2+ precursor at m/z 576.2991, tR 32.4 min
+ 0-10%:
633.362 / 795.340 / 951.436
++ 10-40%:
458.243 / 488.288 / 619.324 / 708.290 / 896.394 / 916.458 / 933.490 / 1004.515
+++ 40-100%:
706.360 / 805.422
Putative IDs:
* FAQVSMELAR | 99%
Modifications: none | Chemical formula: C50H82N14O15S | Theoretical neutral mass: 1150.5805 Da | Matched intensity: 82% | Precursor neutral mass: 1150.584 Da
Fragment annotation: y6 = 706.360, y7 = 805.422, y8 = 933.490, y8-H2O(2+) = 458.243, y8-NH3 = 916.458, y9 = 1004.515, y4 = 488.288, y5 = 619.324

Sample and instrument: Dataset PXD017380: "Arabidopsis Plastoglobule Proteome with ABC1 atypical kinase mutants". Species: Arabidopsis thaliana. Sample details: strain: Col-0; time: 2.5 weeks growth; medium: soil, 16 hour photoperiod. The digest was prepared with trypsin. Spectra from Q Exactive.